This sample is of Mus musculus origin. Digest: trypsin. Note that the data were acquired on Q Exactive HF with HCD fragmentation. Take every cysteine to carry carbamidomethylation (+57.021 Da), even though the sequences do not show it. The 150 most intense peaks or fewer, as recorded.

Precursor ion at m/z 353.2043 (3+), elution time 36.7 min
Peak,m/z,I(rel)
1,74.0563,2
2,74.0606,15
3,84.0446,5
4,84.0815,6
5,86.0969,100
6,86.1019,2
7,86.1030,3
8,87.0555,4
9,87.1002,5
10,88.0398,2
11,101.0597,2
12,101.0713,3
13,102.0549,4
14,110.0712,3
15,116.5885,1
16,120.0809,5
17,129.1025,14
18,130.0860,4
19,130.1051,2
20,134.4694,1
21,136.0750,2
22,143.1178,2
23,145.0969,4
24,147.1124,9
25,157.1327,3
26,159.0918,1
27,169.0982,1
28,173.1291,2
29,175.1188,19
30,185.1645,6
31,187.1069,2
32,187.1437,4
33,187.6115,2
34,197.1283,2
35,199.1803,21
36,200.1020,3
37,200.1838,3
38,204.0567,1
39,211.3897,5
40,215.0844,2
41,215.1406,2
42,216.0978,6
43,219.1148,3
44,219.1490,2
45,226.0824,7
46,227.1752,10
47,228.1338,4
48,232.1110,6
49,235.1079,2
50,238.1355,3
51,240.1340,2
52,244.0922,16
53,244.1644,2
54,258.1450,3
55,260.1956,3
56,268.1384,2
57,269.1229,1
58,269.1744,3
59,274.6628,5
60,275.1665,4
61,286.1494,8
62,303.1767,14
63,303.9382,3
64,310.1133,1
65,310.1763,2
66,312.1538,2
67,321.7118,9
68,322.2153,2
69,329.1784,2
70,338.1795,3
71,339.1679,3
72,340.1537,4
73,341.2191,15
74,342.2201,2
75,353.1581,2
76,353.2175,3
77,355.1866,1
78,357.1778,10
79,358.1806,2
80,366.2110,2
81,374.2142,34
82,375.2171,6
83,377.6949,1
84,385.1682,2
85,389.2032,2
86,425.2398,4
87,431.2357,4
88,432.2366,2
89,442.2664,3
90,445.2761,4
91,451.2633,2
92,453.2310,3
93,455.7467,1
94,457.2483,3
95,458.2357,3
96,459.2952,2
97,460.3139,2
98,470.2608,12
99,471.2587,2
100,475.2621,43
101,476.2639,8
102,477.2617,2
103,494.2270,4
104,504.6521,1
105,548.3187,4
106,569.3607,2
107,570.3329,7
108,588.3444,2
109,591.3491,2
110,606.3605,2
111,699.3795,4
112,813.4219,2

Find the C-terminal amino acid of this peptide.
R (arginine).

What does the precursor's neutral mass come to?
(m/z − 1.00728) × 3 = 1056.591 Da.

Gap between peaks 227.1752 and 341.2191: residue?
A gap of 114.0439 fits asparagine (N), residue mass 114.0429.

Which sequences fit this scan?
LINELTAQR - 0.99

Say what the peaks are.
74.0606 imm. T; 84.0446 imm. E-H2O; 86.0969 imm. L/I; 87.0555 imm. N; 101.0713 imm. Q; 102.0549 imm. E; 175.1188 y_1; 187.1437 int(LT-CO); 187.6115 y_3^2+; 197.1283 int(LT-H2O); 199.1803 a_2; 200.1020 int(AQ); 200.1838 a_2 13C; 215.1406 int(LT); 216.0978 int(NE-CO); 226.0824 int(NE-H2O); 227.1752 b_2; 228.1338 int(IN); 238.1355 y_4^2+; 244.0922 int(NE); 286.1494 y_2-NH3; 303.1767 y_2; 339.1679 int(INE-H2O); 341.2191 b_3; 342.2201 b_3 13C; 357.1778 int(INE); 358.1806 int(INE) 13C; 374.2142 y_3; 375.2171 y_3 13C; 442.2664 a_4; 453.2310 b_4-NH3; 457.2483 y_4-H2O; 458.2357 y_4-NH3; 470.2608 b_4; 475.2621 y_4; 476.2639 y_4 13C; 570.3329 y_5-H2O; 588.3444 y_5; 699.3795 y_6-H2O; 813.4219 y_7-H2O

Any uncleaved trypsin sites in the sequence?
Zero missed sites.